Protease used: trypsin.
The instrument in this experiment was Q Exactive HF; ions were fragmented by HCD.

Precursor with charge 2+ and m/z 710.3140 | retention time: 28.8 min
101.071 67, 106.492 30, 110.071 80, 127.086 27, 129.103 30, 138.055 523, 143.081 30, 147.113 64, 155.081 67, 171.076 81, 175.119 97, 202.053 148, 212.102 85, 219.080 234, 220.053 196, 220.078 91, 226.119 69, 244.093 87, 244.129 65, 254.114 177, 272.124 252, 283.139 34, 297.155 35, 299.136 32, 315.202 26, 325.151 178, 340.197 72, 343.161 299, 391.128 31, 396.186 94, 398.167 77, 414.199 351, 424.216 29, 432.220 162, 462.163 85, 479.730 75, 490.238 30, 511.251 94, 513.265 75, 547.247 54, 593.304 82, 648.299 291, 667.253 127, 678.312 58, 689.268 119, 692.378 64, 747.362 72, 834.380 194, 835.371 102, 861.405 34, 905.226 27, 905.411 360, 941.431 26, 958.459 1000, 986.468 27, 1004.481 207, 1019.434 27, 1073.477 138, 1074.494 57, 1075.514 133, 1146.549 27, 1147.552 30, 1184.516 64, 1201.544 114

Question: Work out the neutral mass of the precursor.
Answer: Multiplying (m/z − 1.00728) by 2 gives a neutral mass of 1418.613 Da.

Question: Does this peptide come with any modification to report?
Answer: Yes, it has oxidation on M2.

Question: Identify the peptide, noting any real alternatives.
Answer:
1. AM(ox)QDPNVTDQER, very high

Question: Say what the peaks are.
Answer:
| m/z | ion |
|---|---|
| 958.46 | y8 |
| 648.30 | y5 |
| 219.08 | b2 |
| 432.22 | y3 |
| 1073.48 | y9 |
| 1201.54 | y10 |
| 175.12 | y1 |
| 462.16 | b4 |
| 398.17 | b4-CH4SO |
| 479.73 | y8++ |
| 747.36 | y6 |
| 155.08 | b2-CH4SO |
| 101.07 | immonium Q |
| 1184.52 | y10-NH3 |
| 678.31 | precursor-CH4SO++ |
| 547.25 | y4 |
| 861.41 | y7 |
| 283.14 | b3-CH4SO |
| 391.13 | internal M(ox)QD |
| 941.43 | y8-NH3 |

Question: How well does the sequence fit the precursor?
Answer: That is an error of +2.7 ppm, since the calculated m/z is 710.3121.